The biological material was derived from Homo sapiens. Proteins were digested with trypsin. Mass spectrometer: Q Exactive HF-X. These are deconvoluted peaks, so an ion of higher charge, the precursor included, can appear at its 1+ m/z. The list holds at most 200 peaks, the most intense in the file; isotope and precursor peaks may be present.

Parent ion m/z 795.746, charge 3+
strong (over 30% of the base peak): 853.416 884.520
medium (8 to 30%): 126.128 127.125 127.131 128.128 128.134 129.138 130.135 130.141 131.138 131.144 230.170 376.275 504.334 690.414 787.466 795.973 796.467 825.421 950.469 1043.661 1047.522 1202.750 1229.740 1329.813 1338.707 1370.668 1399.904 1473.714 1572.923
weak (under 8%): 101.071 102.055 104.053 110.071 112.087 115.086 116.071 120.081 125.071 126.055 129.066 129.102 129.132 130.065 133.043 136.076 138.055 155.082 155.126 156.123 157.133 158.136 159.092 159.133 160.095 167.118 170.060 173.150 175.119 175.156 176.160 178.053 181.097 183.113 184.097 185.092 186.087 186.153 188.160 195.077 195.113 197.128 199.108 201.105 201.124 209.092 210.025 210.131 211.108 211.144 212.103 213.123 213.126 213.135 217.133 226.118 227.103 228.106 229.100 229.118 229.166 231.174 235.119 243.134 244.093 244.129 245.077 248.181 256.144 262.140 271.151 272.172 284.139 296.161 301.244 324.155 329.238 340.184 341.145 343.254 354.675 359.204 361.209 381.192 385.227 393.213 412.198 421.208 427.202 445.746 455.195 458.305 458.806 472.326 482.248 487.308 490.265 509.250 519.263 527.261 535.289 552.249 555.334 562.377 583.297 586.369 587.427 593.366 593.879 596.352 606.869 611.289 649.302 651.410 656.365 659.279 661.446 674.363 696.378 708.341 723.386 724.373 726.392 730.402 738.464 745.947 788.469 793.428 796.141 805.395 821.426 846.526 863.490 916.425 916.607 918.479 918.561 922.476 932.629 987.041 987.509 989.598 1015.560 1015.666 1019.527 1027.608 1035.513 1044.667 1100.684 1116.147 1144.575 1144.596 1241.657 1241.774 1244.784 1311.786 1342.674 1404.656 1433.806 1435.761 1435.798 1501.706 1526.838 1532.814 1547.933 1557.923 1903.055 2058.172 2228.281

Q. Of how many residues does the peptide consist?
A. Its length is 19 residues.

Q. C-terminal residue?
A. The residue is lysine (K).

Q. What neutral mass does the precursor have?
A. The calculation (m/z − 1.00728) × 3 returns 2384.216 Da.

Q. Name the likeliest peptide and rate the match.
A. GGRPNEIEPPPPEMPPWQK(tmt), very strong

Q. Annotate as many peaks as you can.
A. 101.071 (imm. Q); 102.055 (imm. E); 104.053 (imm. M); 112.087 (imm. R-NH3); 126.128 (reporter); 127.125 (reporter); 127.131 (reporter); 128.128 (reporter); 128.134 (reporter); 129.132 (reporter); 129.138 (reporter); 130.135 (reporter); 130.141 (reporter); 131.138 (reporter); 131.144 (reporter); 159.092 (imm. W); 160.095 (imm. W iso1); 167.118 (internal PP-CO); 195.113 (internal PP); 199.108 (internal EP-CO); 201.105 (internal MP-CO); 209.092 (internal EP-H2O); 212.103 (internal PN); 227.103 (internal EP); 228.106 (internal EP iso1); 229.100 (internal MP); 230.170 (cleaved tag); 231.174 (cleaved tag iso1); 243.134 (internal EI); 244.093 (internal NE); 256.144 (internal PW-CO); 271.151 (b3); 284.139 (internal PW); 324.155 (internal EPP); 340.184 (internal IEP); 341.145 (internal PNE); 376.275 (y1); 381.192 (internal PPW); 412.198 (internal PWQ); 421.208 (internal EPPP); 455.195 (internal PPEM); 482.248 (b5); 487.308 (y2-NH3); 504.334 (y2); 509.250 (internal PPWQ); 552.249 (internal PPPEM); 583.297 (a6); 611.289 (b6); 649.302 (internal PPPPEM); 690.414 (y3); 696.378 (a7); 724.373 (b7); 787.466 (y4); 788.469 (y4 iso1); 825.421 (a8); 853.416 (b8); 884.520 (y5); 922.476 (a9); 950.469 (b9); 1015.560 (y6); 1019.527 (a10); 1047.522 (b10); 1144.575 (b11); 1144.596 (y7); 1241.657 (y8); 1338.707 (y9); 1342.674 (a13); 1370.668 (b13); 1435.761 (y10); 1473.714 (a14); 1501.706 (b14); 1532.814 (y11)

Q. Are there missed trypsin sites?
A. No site was missed.

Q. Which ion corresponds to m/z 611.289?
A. That peak, m/z 611.289, is b6: the first 6 residues (GGRPNE), charge 1+.

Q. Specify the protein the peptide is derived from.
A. Protein FAM98A (FAM98A, Q8NCA5), residues 306 to 324 (shared; other genes: 1).

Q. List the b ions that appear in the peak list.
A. b3, b5, b6, b7, b8, b9, b10, b11, b13 and b14.